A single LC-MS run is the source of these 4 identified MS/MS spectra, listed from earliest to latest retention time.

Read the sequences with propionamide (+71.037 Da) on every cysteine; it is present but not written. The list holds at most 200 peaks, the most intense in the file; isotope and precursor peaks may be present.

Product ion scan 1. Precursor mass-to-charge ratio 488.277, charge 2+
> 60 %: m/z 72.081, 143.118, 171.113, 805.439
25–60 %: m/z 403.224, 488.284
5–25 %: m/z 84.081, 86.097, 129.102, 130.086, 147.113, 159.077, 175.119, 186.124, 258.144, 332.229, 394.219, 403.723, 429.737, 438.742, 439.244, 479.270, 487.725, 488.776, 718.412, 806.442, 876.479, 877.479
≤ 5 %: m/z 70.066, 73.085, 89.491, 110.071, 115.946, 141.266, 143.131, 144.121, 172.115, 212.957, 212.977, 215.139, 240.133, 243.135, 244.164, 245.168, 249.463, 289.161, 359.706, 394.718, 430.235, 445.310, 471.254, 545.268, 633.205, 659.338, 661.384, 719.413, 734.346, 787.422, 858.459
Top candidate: VASGSELGKK - very strong, 99%
Calculated monoisotopic mass: 974.5397 Da | Neutral mass: 974.539 Da
Peak identities: immonium V (72.081), immonium V iso1 (73.085), immonium K-NH3 (84.081), immonium L/I (86.097), y_1-H2O (129.102), y_1-NH3 (130.086), a_2 (143.118), a_2 iso1 (144.121), y_1 (147.113), int. AS (159.077), b_2 (171.113), b_2 iso1 (172.115), int. GK (186.124), int. EL-CO (215.139), b_3-H2O (240.133), int. EL (243.135), b_3 (258.144), y_3 (332.229), y_7²⁺ (359.706), y_8-H2O²⁺ (394.219), y_8-H2O²⁺ iso1 (394.718), y_8²⁺ (403.224), y_8²⁺ iso1 (403.723), y_9-H2O²⁺ (429.737), y_9-H2O²⁺ iso1 (430.235), y_9²⁺ (438.742), y_9²⁺ iso1 (439.244), y_4 (445.310), p-H2O²⁺ (479.270), y_6 (661.384), y_7 (718.412), y_7 iso1 (719.413), y_8-H2O (787.422), y_8 (805.439), y_8 iso1 (806.442), y_9-H2O (858.459), y_9 (876.479), y_9 iso1 (877.479)

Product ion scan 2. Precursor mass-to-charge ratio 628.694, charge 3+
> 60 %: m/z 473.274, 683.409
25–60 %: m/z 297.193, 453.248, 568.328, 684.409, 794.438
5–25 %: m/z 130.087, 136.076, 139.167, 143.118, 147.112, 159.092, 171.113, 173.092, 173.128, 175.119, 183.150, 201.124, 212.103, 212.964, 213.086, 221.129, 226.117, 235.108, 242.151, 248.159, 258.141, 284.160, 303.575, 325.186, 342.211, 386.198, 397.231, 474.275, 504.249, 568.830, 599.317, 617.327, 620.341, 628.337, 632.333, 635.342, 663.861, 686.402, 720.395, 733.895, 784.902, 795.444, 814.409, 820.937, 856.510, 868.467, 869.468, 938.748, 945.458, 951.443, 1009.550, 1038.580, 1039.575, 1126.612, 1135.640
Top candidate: ISTYGLLPGGIQPLPQTK isolated at M+1 - strong, 90%
Calculated monoisotopic mass: 1882.0564 Da | Neutral mass: 1883.060 Da (M+1 peak)
Peak identities: y_1-NH3 (130.087), immonium Y (136.076), int. GL-CO (143.118), y_1 (147.112), int. GL (171.113), a_2 (173.128), b_2 (201.124), int. PGG (212.103), int. QP (226.117), int. IQ (242.151), y_2 (248.159), b_3-H2O (284.160), int. LPGG (325.186), y_6²⁺ (342.211), y_7-H2O²⁺ (397.231), int. PGGIQ (453.248), y_4 (473.274), y_4 iso1 (474.275), b_5-H2O (504.249), y_11²⁺ (568.328), y_11²⁺ iso1 (568.830), b_6-H2O (617.327), b_6 (635.342), y_6 (683.409), y_6 iso1 (684.409), y_7-NH3 (794.438), y_7-NH3 iso1 (795.444), y_10 (1038.580), y_10 iso1 (1039.575), y_11 (1135.640)

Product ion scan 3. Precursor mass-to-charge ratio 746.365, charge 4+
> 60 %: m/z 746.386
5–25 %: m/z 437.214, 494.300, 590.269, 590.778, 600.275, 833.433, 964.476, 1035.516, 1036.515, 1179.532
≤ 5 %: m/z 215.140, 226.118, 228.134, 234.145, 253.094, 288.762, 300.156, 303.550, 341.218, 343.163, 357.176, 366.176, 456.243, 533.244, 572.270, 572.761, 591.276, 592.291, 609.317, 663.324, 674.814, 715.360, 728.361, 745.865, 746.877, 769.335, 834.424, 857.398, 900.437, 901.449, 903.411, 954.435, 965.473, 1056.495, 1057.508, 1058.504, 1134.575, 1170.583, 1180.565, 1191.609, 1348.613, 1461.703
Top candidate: KPPTMSIDDAYELLNLPQGQGPHDESK isolated at M+2 - strong, 85%
Calculated monoisotopic mass: 2979.4284 Da | Neutral mass: 2981.431 Da (M+2 peak)
Peak identities: y_2 (234.145), int. LLN (341.218), y_10-NH3²⁺ (533.244), y_11²⁺ (590.269), b_12²⁺ (674.814), p⁴⁺ (745.865), y_7 (769.335), y_9 (954.435), b_10 (1056.495), b_10 iso1 (1057.508), b_10 iso2 (1058.504), y_11 (1179.532), b_12 (1348.613), b_13 (1461.703)

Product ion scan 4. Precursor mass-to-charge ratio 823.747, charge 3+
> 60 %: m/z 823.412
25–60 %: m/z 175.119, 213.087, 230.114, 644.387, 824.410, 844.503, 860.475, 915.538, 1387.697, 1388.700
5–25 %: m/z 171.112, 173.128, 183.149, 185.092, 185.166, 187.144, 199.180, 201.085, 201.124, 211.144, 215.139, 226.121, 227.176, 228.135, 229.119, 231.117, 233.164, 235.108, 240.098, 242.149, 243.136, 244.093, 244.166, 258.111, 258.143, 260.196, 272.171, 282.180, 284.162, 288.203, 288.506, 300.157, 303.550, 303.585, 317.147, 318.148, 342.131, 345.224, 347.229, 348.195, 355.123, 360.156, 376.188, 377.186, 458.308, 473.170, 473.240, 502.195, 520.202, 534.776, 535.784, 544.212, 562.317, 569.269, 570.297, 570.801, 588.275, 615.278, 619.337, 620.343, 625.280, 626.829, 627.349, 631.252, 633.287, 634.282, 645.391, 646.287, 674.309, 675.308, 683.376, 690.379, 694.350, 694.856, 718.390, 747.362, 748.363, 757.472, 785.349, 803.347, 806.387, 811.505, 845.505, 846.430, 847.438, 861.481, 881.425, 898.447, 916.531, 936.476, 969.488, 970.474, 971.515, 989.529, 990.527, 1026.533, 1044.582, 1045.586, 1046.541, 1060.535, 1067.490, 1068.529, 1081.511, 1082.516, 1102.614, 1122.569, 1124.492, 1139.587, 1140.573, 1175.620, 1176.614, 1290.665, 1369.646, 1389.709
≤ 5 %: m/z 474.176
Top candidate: EQDFITSLFPDMEASLWIGLR isolated at M+1 - very strong, 99%
Calculated monoisotopic mass: 2467.2093 Da | Neutral mass: 2468.219 Da (M+1 peak)
Peak identities: y_1 (175.119), a_2 (230.114), a_2 iso1 (231.117), b_2-H2O (240.098), b_2 (258.111), y_2 (288.203), y_3 (345.224), b_3-H2O (355.123), int. FPD (360.156), int. DFI (376.188), y_4 (458.308), int. PDME (473.170), int. LFPD (473.240), int. PDME iso1 (474.176), b_4-H2O (502.195), b_4 (520.202), b_5-H2O (615.278), b_5 (633.287), y_5 (644.387), y_5 iso1 (645.391), y_12²⁺ (694.350), y_12²⁺ iso1 (694.856), y_6 (757.472), p³⁺ (823.412), y_7 (844.503), y_7 iso1 (845.505), y_8 (915.538), y_9 (1044.582), y_9 iso1 (1045.586), b_9 (1081.511), b_9 iso1 (1082.516), y_10 (1175.620), y_10 iso1 (1176.614), y_12 (1387.697), y_12 iso1 (1388.700), y_12 iso2 (1389.709)

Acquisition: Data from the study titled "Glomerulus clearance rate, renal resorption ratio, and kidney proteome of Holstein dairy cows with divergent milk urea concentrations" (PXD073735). Sample origin: Bos taurus. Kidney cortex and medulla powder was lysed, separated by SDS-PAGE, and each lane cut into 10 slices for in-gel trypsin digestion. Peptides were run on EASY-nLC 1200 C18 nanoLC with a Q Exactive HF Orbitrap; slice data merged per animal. Conditions of this sample: strain: German Holstein; material: kidney cortex and medulla; medium: total mixed ration, 15% crude protein. Enzymatic digestion was performed using trypsin. These spectra were measured on Q Exactive HF.